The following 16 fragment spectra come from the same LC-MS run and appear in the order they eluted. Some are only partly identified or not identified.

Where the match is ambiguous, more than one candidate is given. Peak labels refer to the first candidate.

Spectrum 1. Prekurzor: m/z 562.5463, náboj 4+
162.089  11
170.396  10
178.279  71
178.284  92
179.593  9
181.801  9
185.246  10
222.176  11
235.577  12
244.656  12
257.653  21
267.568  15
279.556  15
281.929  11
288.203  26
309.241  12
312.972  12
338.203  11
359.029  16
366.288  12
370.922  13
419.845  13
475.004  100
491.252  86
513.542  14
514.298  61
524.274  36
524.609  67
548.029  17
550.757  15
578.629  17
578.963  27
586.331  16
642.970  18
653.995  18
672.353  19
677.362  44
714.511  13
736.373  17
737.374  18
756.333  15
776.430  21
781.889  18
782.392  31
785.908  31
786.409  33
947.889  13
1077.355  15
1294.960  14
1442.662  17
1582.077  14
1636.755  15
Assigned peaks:
288.20  y(2) +IR
514.30  y(4) +PE
257.65  y(4)^2+
677.36  y(5) +Y
776.43  y(6) +V
781.89  y(13)^2+
586.33  b(6)
736.37  b(14)^2+
491.25  b(14)^3+
785.91  b(15)^2+ +V
524.27  b(15)^3+
578.63  b(16)^3+ +Y
654.00  b(18)^3+ +PE
524.61  b(15)^3+ M+1
578.96  b(16)^3+ M+1
782.39  y(13)^2+ M+1
786.41  b(15)^2+ M+1
Suggested sequence: RLATSGVSAHPQHEVYPEIR
Confidence: 0.90
Could also be: none
Bonds covered: 6 of 19
Protein match: Transcriptional regulatory protein DegU (degU, P13800)
Protein positions: 141-160
Organism: Bacillus subtilis

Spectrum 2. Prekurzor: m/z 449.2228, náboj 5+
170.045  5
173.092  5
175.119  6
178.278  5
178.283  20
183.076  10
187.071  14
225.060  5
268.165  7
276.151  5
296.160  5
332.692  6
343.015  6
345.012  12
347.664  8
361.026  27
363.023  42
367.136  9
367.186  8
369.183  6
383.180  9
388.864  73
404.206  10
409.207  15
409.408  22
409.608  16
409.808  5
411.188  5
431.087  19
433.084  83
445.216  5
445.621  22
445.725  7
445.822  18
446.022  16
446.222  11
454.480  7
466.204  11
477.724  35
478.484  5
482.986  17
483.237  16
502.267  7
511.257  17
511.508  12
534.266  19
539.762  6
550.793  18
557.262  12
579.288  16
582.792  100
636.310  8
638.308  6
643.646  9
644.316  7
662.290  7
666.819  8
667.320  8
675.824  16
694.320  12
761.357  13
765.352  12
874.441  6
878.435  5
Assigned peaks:
175.12  y(1) +R
557.26  y(4) +C[+71.0371]AH
694.32  y(5) +H
347.66  y(5)^2+
404.21  y(6)^2+ +I
477.72  y(7)^2+ +M[+15.9949]
534.27  y(8)^2+ +L
582.79  y(9)^2+ +P
388.86  y(9)^3+
675.82  y(11)^2+ +GE
643.65  y(16)^3+
409.21  y(17)^5+ +L
539.76  b(10)^2+
644.32  b(17)^3+
445.73  y(7)-CH4SO^2+
502.27  y(8)-CH4SO^2+
550.79  y(9)-CH4SO^2+
638.31  y(10)-H2O^2+
666.82  y(11)-H2O^2+
183.08  b(2)-H2O
296.16  b(3)-H2O
411.19  b(4)-H2O
662.29  b(6)-H2O
761.36  b(7)-H2O
874.44  b(8)-H2O
579.29  b(11)-H2O^2+
173.09  a(2)
445.62  prec-H2O^5+
445.82  prec-NH3^5+
187.07  internal GE
367.14  internal DNH
466.20  internal DNHV
409.41  y(17)^5+ M+1
409.61  y(17)^5+ M+2
409.81  y(17)^5+ M+3
446.02  prec-NH3^5+ M+1
446.22  prec-NH3^5+ M+2
667.32  y(11)-H2O^2+ M+1
Suggested sequence: EALDNHVIGEPLM[+15.9949]IHC[+71.0371]AHR
Confidence: 0.90
Could also be: none
Protein match: Inositol 2-dehydrogenase/D-chiro-inositol 3-dehydrogenase (iolG, P26935)
Protein positions: 138-156
Organism: Bacillus subtilis

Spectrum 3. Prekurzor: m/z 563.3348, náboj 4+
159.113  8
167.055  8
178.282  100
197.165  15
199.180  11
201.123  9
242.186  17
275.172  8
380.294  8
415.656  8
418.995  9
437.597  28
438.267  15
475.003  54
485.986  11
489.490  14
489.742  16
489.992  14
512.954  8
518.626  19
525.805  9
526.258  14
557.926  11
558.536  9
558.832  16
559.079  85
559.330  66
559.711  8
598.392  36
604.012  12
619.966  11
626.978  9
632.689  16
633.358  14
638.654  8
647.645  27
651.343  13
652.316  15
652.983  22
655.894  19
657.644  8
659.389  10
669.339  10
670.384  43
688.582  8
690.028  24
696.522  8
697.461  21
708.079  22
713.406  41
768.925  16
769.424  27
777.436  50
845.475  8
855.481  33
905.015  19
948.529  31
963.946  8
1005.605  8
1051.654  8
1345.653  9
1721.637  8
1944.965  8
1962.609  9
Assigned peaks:
275.17  y(2) +QK
655.89  y(11)^2+
437.60  y(11)^3+
713.41  y(12)^2+ +D
777.44  y(13)^2+ +Q
518.63  y(13)^3+
855.48  y(15)^2+ +GV
905.02  y(16)^2+ +V
948.53  y(17)^2+ +S
632.69  y(17)^3+
670.38  y(18)^3+ +L
708.08  y(19)^3+ +L
242.19  b(2) +KL
598.39  b(6)
697.46  b(7) +V
659.39  b(18)^3+
768.93  y(13)-NH3^2+
558.83  prec-H2O^4+
559.08  prec-NH3^4+
201.12  internal LS
559.33  prec-NH3^4+ M+1
769.42  y(13)-NH3^2+ M+1
Suggested sequence: KLLSVGVQDGIRKPEELIQK
Confidence: 0.99
Could also be: none
Bonds covered: 10 of 19
Protein match: PTS system mannose-specific EIIBCA component (manP, O31645)
Protein positions: 76-95
Organism: Bacillus subtilis

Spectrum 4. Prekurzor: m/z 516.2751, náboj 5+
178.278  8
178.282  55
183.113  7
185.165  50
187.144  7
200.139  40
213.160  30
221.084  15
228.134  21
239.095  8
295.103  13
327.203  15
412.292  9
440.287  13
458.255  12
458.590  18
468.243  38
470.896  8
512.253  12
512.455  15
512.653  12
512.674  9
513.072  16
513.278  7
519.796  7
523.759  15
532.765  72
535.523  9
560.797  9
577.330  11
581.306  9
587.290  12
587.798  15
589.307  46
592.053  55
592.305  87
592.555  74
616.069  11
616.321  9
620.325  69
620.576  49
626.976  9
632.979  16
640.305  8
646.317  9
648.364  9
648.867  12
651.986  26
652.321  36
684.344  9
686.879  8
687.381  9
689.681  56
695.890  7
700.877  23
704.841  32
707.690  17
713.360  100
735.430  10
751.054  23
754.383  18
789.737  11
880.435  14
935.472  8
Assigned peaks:
935.47  y(8)
468.24  y(8)^2+
532.77  y(9)^2+ +E
589.31  y(10)^2+ +I
704.84  y(12)^2+ +GC[+71.0371]
880.44  y(15)^2+ +HTL
587.29  y(15)^3+
632.98  y(16)^3+ +H
651.99  y(17)^3+ +G
689.68  y(18)^3+ +I
713.36  y(19)^3+ +A
751.05  y(20)^3+ +I
213.16  b(2) +VL
327.20  b(3) +N
440.29  b(4) +I
700.88  b(13)^2+
523.76  y(9)-H2O^2+
519.80  b(10)-H2O^2+
185.17  a(2)
412.29  a(4)
512.67  prec-H2O^5+
200.14  internal LN-CO
228.13  internal LN
652.32  y(17)^3+ M+1
Suggested sequence: VLNIAIGHHTLGC[+71.0371]IESSERESIK
Confidence: 0.90
Could also be: none
Protein match: Uncharacterized metallophosphoesterase-like protein YydB (yydB, Q45600)
Protein positions: 197-219
Organism: Bacillus subtilis

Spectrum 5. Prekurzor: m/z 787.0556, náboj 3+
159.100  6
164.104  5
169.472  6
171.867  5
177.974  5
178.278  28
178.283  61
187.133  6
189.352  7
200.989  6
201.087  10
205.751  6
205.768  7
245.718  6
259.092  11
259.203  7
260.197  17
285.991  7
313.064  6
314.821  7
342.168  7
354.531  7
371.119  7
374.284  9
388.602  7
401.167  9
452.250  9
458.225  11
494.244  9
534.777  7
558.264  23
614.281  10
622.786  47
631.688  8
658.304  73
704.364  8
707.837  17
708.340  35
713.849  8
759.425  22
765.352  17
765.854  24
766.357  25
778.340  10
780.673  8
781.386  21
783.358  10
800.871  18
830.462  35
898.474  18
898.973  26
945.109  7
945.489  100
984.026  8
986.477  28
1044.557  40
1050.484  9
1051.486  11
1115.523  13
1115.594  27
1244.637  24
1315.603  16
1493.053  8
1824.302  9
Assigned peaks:
260.20  y(2) +LK
759.43  y(6)
830.46  y(7) +A
945.49  y(8) +D
1044.56  y(9) +V
1115.59  y(10) +A
1244.64  y(11) +E
458.23  b(8)^2+
986.48  b(9) +A
1115.52  b(10) +E
558.26  b(10)^2+
622.79  b(11)^2+ +E
1315.60  b(12) +A
658.30  b(12)^2+
707.84  b(13)^2+ +V
765.35  b(14)^2+ +D
800.87  b(15)^2+ +A
1050.48  b(19)^2+
781.39  prec-NH3^3+
201.09  internal EA
259.09  internal EE
401.17  internal EEAA
765.85  b(14)^2+ M+1
766.36  b(14)^2+ M+2
Suggested sequence: KKEAEEEAAEEAVDAQEELLK
Confidence: 0.90
Could also be: none
Bonds covered: 9 of 20
Protein match: Large-conductance mechanosensitive channel (mscL, P94585)
Protein positions: 96-116
Organism: Bacillus subtilis

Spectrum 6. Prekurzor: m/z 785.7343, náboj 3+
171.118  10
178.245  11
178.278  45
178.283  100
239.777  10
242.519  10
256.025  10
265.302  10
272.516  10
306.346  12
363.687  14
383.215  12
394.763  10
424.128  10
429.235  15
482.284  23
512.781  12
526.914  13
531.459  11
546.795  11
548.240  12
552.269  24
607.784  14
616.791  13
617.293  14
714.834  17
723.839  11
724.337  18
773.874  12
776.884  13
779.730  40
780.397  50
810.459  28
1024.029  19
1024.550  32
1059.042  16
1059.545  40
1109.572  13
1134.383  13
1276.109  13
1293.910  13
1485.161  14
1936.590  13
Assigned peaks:
383.22  y(3) +AHR
482.28  y(4) +V
810.46  y(7) +TNL
1024.55  y(9) +DV
512.78  y(9)^2+
1059.04  y(19)^2+
1109.57  y(20)^2+ +T
429.24  b(8)^2+
552.27  b(10)^2+ +MD
616.79  b(11)^2+ +E
723.84  b(13)^2+ +VD
363.69  b(7)-H2O^2+
607.78  b(11)-H2O^2+
714.83  b(13)-H2O^2+
779.73  prec-H2O^3+
617.29  b(11)^2+ M+1
724.34  b(13)^2+ M+1
1059.55  y(19)^2+ M+1
Suggested sequence: HTAPHVTLMDEVDVTNLVAHR
Confidence: 0.99
Could also be: none
Bonds covered: 10 of 20
Protein match: Dihydrolipoyllysine-residue acetyltransferase component of pyruvate dehydrogenase complex (pdhC, P21883)
Protein positions: 233-253
Organism: Bacillus subtilis

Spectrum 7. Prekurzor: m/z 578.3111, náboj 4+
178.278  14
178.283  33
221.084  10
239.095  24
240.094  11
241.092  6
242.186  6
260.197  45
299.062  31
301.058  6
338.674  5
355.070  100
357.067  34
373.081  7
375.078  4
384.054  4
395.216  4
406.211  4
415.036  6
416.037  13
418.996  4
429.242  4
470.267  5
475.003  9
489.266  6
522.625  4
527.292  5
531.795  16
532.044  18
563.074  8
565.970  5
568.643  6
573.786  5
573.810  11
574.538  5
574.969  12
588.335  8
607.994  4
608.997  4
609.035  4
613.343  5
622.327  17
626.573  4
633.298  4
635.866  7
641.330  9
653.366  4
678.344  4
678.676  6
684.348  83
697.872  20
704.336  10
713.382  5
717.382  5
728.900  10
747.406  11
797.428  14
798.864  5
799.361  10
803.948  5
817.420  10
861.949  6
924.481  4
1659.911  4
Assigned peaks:
260.20  y(2) +IK
489.27  y(4) +ND
588.34  y(5) +V
717.38  y(6) +E
641.33  y(11)^2+
697.87  y(12)^2+ +L
747.41  y(13)^2+ +V
803.95  y(14)^2+ +L
531.80  y(18)^4+
704.34  b(6)
817.42  b(7) +L
728.90  b(13)^2+
797.43  b(14)^2+ +H
861.95  b(15)^2+ +E
574.97  b(15)^3+
607.99  b(16)^3+ +V
684.35  b(18)^3+ +ND
242.19  y(2)-H2O
573.81  prec-H2O^4+
532.04  y(18)^4+ M+1
Suggested sequence: ADDRFVLVLVRGDHEVNDIK
Confidence: 0.90
Could also be: none
Bonds covered: 10 of 19
Protein match: Proline--tRNA ligase (proS, O31755)
Protein positions: 285-304
Organism: Bacillus subtilis

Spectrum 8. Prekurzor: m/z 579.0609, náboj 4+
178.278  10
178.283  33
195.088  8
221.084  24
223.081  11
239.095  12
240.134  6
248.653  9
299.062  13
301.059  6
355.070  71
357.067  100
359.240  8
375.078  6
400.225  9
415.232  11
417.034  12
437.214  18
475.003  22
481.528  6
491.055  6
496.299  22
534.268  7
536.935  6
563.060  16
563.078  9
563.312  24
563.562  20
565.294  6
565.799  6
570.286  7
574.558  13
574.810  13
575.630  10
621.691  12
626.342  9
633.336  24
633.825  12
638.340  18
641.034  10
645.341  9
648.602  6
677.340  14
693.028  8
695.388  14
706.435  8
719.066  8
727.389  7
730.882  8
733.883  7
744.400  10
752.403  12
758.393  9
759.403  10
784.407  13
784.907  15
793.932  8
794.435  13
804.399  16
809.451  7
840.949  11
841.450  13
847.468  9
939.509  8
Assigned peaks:
359.24  y(3) +LAR
496.30  y(4) +H
248.65  y(4)^2+
706.44  y(6) +PL
565.29  y(9)^2+ +FEM[Oxidation]
633.83  y(10)^2+ +H
677.34  y(11)^2+ +S
733.88  y(12)^2+ +L
784.41  y(13)^2+ +T
840.95  y(14)^2+ +I
626.34  y(16)^3+ +PV
195.09  b(2) +HG
437.21  b(4) +IE
534.27  b(5) +P
633.34  b(6) +V
847.47  b(8) +IT
730.88  b(13)^2+
804.40  b(14)^2+ +M[Oxidation]
645.34  y(11)-CH4SO^2+
752.40  y(13)-CH4SO^2+
415.23  b(8)-H2O^2+
563.06  prec-CH4SO^4+
574.56  prec-H2O^4+
563.31  prec-CH4SO^4+ M+1
563.56  prec-CH4SO^4+ M+2
565.80  y(9)^2+ M+1
574.81  prec-H2O^4+ M+1
784.91  y(13)^2+ M+1
841.45  y(14)^2+ M+1
Suggested sequence: HGIEPVITLSHFEM[Oxidation]PLHLAR
Confidence: 0.99
Could also be: none
Bonds covered: 13 of 19
Protein match: Aryl-phospho-beta-D-glucosidase BglA (bglA, P42973)
Protein positions: 120-139
Organism: Bacillus subtilis

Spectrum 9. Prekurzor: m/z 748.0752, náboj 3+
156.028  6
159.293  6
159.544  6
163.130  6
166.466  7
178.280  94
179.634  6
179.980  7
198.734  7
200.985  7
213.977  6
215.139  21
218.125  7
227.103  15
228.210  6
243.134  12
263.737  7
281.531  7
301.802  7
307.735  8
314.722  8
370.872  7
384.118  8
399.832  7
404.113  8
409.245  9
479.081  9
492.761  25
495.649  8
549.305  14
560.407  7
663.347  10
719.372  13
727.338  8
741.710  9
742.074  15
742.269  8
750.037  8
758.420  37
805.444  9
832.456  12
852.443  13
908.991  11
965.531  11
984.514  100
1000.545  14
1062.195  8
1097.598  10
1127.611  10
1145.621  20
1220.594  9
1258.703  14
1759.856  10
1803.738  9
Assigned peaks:
758.42  y(6)
984.51  y(8) +PE
492.76  y(8)^2+
1097.60  y(9) +L
549.31  y(9)^2+
1000.55  y(17)^2+
243.13  b(2) +EL
1145.62  b(10)
1258.70  b(11) +L
409.25  b(4)-H2O
1127.61  b(10)-H2O
215.14  a(2)
742.07  prec-H2O^3+
227.10  internal PE
Suggested sequence: ELALLYKGEQLPEPTLHYK
Confidence: 0.60
Could also be: none

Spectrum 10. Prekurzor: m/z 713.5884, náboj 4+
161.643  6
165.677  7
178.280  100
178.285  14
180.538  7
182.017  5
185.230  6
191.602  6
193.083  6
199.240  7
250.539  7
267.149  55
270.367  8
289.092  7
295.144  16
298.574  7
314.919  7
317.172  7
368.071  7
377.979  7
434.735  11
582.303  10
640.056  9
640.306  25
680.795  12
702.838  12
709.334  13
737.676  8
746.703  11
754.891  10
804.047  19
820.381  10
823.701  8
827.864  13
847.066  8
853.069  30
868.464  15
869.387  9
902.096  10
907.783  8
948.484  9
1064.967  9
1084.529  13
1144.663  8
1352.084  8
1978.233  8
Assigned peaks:
868.46  y(8)
434.74  y(8)^2+
1084.53  y(10) +SE
804.05  y(21)^3+
853.07  y(22)^3+ +F
640.06  y(22)^4+
902.10  y(23)^3+ +F
295.14  b(2) +FF
827.86  b(13)^2+
869.39  b(22)^3+
267.15  a(2)
709.33  prec-NH3^4+
640.31  y(22)^4+ M+1
Suggested sequence: FFFC[+71.0371]TDDKHVDDLLSEGSVNHQVK
Confidence: 0.90
Could also be: none
Protein match: Adenine deaminase (adeC, P39761)
Protein positions: 265-288
Organism: Bacillus subtilis

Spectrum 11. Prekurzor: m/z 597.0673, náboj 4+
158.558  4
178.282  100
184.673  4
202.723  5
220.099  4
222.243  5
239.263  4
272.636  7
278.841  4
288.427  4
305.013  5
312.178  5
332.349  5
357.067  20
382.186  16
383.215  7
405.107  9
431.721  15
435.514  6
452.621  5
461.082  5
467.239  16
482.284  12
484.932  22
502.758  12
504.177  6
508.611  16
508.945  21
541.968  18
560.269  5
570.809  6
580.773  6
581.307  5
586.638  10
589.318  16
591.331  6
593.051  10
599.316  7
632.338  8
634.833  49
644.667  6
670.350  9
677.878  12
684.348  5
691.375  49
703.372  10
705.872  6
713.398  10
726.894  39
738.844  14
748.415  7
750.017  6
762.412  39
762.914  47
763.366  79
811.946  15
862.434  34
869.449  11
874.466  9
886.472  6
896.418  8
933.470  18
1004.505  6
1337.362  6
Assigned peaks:
589.32  y(5)
763.37  y(6) +C[+71.0371]
382.19  y(6)^2+
862.43  y(7) +V
431.72  y(7)^2+
933.47  y(8) +A
467.24  y(8)^2+
1004.51  y(9) +A
502.76  y(9)^2+
869.45  b(8)
599.32  b(11)^2+ +KAE
634.83  b(12)^2+ +A
691.38  b(13)^2+ +I
726.89  b(14)^2+ +A
484.93  b(14)^3+
762.41  b(15)^2+ +A
508.61  b(15)^3+
811.95  b(16)^2+ +V
405.11  internal C[+71.0371]DD
504.18  internal VC[+71.0371]DD
508.95  b(15)^3+ M+1
762.91  b(15)^2+ M+1
Suggested sequence: RLGNLDAEKAEAIAAVC[+71.0371]DDVLK
Confidence: 0.90
Could also be: none
Protein match: Fumarate hydratase class II (fumC, P07343)
Protein positions: 60-81
Organism: Bacillus subtilis

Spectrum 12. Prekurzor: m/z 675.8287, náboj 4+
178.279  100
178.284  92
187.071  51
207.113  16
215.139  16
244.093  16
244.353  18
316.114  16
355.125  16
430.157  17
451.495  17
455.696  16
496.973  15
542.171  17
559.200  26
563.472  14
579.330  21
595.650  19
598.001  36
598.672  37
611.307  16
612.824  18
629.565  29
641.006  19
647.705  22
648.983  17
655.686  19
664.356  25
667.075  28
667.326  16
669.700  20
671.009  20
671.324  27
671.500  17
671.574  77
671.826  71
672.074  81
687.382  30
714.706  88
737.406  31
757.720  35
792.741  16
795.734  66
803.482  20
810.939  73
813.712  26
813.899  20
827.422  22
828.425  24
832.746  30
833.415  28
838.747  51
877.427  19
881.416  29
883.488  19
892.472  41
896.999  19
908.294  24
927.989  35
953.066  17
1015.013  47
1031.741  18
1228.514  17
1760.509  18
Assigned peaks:
737.41  y(13)^2+
810.94  y(14)^2+ +F
892.47  y(15)^2+ +Y
927.99  y(16)^2+ +A
1015.01  y(17)^2+ +C[+71.0371]
714.71  y(18)^3+ +I
757.72  y(19)^3+ +E
795.73  y(20)^3+ +N
838.75  y(21)^3+ +E
187.07  b(2) +AD
316.11  b(3) +E
430.16  b(4) +N
559.20  b(5) +E
542.17  b(5)-NH3
671.32  prec-H2O^4+
671.57  prec-NH3^4+
671.83  prec-NH3^4+ M+1
672.07  prec-NH3^4+ M+2
Suggested sequence: ADENEIC[+71.0371]AYFTADREVAVSELRK
Confidence: 0.90
Could also be: none
Protein match: Surfactin synthase subunit 2 (srfAB, Q04747)
Protein positions: 895-917
Organism: Bacillus subtilis

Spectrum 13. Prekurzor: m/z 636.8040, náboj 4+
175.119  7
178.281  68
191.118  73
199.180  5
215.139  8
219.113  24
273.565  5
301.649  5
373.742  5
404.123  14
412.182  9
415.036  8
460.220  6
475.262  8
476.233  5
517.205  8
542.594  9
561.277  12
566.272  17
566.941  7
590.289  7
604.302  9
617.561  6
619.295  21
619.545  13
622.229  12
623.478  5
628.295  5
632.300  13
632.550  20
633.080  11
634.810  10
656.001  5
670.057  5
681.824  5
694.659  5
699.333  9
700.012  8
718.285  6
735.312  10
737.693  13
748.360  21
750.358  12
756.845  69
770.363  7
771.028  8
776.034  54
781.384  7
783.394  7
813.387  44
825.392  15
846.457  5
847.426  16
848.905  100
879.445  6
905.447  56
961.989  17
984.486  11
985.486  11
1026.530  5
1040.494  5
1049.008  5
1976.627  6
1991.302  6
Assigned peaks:
175.12  y(1) +R
475.26  y(4) +VNS
590.29  y(5) +D
748.36  y(7) +SA
847.43  y(8) +V
984.49  y(9) +H
561.28  y(10)^2+ +H
634.81  y(11)^2+ +F
699.33  y(12)^2+ +E
756.85  y(13)^2+ +D
813.39  y(14)^2+ +I
542.59  y(14)^3+
848.91  y(15)^2+ +A
566.27  y(15)^3+
905.45  y(16)^2+ +L
961.99  y(17)^2+ +L
1049.01  y(18)^2+ +C[+71.0371]
737.69  y(19)^3+ +N
776.03  y(20)^3+ +D
219.11  b(2) +AF
622.23  b(5) +DNC[+71.0371]
735.31  b(6) +L
1040.49  y(18)-NH3^2+
718.29  b(6)-NH3
191.12  a(2)
632.30  prec-H2O^4+
632.55  prec-NH3^4+
404.12  internal DNC[+71.0371]
517.21  internal DNC[+71.0371]L
985.49  y(9) M+1
Suggested sequence: AFDNC[+71.0371]LLAIDEFHHVSADVNSR
Confidence: 0.90
Could also be: none
Protein match: Putative ATP-dependent helicase YeeB (yeeB, O34469)
Protein positions: 145-166
Organism: Bacillus subtilis

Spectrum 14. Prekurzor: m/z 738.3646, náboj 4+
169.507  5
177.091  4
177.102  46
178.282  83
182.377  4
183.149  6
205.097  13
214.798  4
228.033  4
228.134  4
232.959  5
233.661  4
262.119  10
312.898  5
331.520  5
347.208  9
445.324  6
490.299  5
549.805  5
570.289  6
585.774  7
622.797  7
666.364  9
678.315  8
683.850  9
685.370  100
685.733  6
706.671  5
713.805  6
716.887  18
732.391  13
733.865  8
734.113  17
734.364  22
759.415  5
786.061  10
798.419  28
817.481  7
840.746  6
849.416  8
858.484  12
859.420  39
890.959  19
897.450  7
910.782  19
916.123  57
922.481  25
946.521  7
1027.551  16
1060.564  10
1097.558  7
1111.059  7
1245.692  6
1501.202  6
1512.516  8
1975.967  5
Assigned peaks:
490.30  y(4)
817.48  y(7) +VLD
946.52  y(8) +E
1060.56  y(9) +N
666.36  y(12)^2+ +SAI
716.89  y(13)^2+ +T
798.42  y(14)^2+ +Y
890.96  y(16)^2+ +GQ
786.06  y(20)^3+
859.42  y(22)^3+ +GY
916.12  y(24)^3+ +GI
205.10  b(2) +GF
262.12  b(3) +G
585.77  b(10)^2+
678.32  b(12)^2+ +GQ
177.10  a(2)
733.87  prec-H2O^4+
734.11  prec-NH3^4+
228.13  internal IN
734.36  prec-NH3^4+ M+1
Suggested sequence: GFGIGYHFYQGQYTSAINEVLDTNKK
Confidence: 0.90
Could also be: none
Bonds covered: 12 of 25
Protein match: Putative ATP-dependent helicase YeeB (yeeB, O34469)
Protein positions: 225-250
Organism: Bacillus subtilis

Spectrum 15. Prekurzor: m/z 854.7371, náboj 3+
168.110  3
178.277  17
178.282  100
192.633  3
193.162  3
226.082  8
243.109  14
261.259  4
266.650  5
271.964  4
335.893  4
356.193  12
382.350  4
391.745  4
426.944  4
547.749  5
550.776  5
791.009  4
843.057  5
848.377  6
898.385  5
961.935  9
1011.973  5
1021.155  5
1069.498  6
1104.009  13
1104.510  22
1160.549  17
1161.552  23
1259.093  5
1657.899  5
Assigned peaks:
961.94  y(14)^2+
1104.01  y(17)^2+ +ANV
1160.55  y(18)^2+ +L
243.11  b(2) +NQ
356.19  b(3) +L
226.08  b(2)-NH3
1104.51  y(17)^2+ M+1
Suggested sequence: NQLANVVEWEEFRDDM[Oxidation]IFYK
Confidence: 0.60
Could also be: none

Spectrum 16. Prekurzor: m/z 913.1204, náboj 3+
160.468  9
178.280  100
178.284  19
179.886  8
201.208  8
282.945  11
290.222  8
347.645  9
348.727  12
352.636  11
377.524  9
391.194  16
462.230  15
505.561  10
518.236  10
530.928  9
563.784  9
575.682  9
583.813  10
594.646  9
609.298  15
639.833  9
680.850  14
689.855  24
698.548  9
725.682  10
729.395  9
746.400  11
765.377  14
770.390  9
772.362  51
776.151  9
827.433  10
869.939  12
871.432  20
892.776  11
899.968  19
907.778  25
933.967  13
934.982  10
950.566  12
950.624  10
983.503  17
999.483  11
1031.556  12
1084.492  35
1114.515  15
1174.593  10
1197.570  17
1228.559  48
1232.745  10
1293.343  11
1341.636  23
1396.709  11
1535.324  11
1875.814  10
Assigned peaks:
391.19  y(3) +SER
462.23  y(4) +A
609.30  y(5) +F
772.36  y(6) +Y
871.43  y(7) +V
999.48  y(8) +Q
1114.52  y(9) +D
1228.56  y(10) +N
1341.64  y(11) +I
1031.56  b(9)
1396.71  b(12) +YTT
869.94  b(15)^2+ +IND
933.97  b(16)^2+ +Q
983.50  b(17)^2+ +V
689.86  b(12)-H2O^2+
746.40  b(13)-H2O^2+
Suggested sequence: DPFGIKPLYYTTINDQVYFASER
Confidence: 0.90
Could also be: none
Bonds covered: 10 of 22
Protein match: Asparagine synthetase [glutamine-hydrolyzing] 1 (asnB, P54420)
Protein positions: 142-164
Organism: Bacillus subtilis

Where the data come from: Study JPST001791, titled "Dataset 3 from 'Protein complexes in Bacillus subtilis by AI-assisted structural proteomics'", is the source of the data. Species sampled: Bacillus subtilis subsp. subtilis str. 168. Sample conditions: strain: 168; material: cells, soluble proteome; treatment: in-cell crosslinking with DSSO; extract: crosslinked peptides enriched by cation exchange and size exclusion chromatography. The protease used was trypsin. Instrument for these spectra: Orbitrap Fusion Lumos.